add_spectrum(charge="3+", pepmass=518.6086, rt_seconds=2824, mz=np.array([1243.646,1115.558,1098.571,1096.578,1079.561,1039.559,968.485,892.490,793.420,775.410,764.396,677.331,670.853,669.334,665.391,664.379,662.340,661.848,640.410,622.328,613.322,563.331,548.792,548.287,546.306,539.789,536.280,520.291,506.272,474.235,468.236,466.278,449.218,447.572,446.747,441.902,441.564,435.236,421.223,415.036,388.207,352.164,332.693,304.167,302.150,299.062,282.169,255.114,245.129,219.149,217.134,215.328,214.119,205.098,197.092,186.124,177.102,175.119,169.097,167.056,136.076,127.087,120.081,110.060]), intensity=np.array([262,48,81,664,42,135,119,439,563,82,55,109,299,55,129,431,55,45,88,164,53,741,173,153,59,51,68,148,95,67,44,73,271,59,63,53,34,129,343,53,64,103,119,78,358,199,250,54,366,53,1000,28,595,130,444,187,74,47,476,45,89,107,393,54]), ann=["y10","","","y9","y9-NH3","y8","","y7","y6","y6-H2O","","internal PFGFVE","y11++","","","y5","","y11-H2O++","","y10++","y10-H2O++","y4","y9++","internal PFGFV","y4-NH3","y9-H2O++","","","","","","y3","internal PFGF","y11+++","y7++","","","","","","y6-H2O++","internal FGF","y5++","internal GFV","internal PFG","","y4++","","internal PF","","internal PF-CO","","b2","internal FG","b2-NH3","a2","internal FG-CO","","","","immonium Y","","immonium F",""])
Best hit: VNPFGFVETPYRK (prob. 99%)
Modifications: none
Theoretical neutral mass: 1552.8038 Da
Error: +0.1 ppm
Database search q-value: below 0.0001
From protein: DNA-directed RNA polymerase subunit beta (rpoB, Q0RRT0)
Protein positions: 472-484
Protein's organism: Frankia alni
Residues the ladder does not order: V1-N2, Y11-K13

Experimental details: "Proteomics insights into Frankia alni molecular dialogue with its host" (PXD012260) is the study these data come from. Sample origin: Frankia alni ACN14a. Conditions of this sample: strain: ACN14a. Proteins were digested with trypsin. Recorded on Q Exactive.